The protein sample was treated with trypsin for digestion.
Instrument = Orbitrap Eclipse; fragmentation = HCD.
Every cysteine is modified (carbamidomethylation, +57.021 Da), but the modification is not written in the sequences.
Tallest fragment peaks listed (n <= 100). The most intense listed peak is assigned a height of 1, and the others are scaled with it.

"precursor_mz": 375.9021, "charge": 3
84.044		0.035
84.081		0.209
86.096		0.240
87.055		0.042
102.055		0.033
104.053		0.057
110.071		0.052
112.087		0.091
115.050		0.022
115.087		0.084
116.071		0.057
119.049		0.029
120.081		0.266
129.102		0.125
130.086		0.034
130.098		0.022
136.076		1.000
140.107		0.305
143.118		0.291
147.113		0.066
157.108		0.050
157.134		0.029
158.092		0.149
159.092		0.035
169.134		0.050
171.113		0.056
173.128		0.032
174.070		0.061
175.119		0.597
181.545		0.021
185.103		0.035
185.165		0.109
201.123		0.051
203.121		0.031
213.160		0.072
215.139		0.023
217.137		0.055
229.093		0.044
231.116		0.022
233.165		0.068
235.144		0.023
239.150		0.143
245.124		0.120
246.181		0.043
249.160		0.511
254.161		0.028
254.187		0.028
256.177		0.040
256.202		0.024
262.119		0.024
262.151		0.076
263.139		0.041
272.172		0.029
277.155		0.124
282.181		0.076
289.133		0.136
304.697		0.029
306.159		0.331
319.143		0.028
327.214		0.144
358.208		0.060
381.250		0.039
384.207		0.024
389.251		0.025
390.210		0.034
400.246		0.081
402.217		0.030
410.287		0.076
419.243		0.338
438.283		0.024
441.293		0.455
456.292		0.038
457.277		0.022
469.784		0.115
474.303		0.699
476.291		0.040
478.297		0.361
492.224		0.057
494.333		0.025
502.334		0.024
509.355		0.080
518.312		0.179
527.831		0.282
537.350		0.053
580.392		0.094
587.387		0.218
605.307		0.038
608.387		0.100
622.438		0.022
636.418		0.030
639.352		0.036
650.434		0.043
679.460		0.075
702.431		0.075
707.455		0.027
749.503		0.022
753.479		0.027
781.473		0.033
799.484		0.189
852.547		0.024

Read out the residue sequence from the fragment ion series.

Precursor neutral mass is 1124.684 Da (m/z 375.9021, charge state 3+).

y-ion series, C-terminus onward, starting at 19.018 (water plus a proton):
y1 175.119: +156.101 = R
y2 306.159: +131.040 = M
y3 419.243: +113.084 = L/I
y4 518.312: +99.069 = V
y(n) 702.431: +184.119 = tentatively A + L/I, order unknown
y(n) 799.484: +97.053 = P
End of the y ladder to MH+: 326.21 = a gap of unknown composition

b series, N-terminal residue first, counted from a proton (1.007):
b2 171.113: +170.106 = tentatively A + V, or G + L/I, order unknown
b3 327.214: +156.101 = R
b(n) 608.387: +281.173 = a gap of unknown composition
b(n) 707.455: +99.068 = V
Gap between the last b ion and the whole peptide (MH+, less water): 400.23 = a gap of unknown composition

These singly charged ions give only part of the sequence: {170.106}RP{184.119}VLMR. Any L could be I.

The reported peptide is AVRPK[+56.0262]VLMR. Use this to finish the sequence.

Gap 170.106 -> AV (170.106)
Gap 184.119 -> K[+56.0262] (184.121)
The peptide's calculated mass is 1124.685 Da.

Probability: 90%
Fragment matches: 86.096 immonium L/I, 104.053 immonium M, 112.087 immonium R-NH3, 143.118 a2, 157.108 y1-H2O, 158.092 y1-NH3, 171.113 b2, 175.119 y1, 289.133 y2-NH3, 304.697 b5++, 306.159 y2, 327.214 b3, 381.250 internal PK[+56.0262]V, 400.246 y6++, 402.217 y3-NH3, 419.243 y3, 438.283 internal RPK[+56.0262], 469.784 y7-NH3++, 476.291 b8++, 478.297 y7++, 494.333 internal PK[+56.0262]VL, 518.312 y4, 527.831 y8++, 537.350 internal VRPK[+56.0262], 580.392 a5, 608.387 b5, 679.460 a6, 702.431 y5, 707.455 b6, 799.484 y6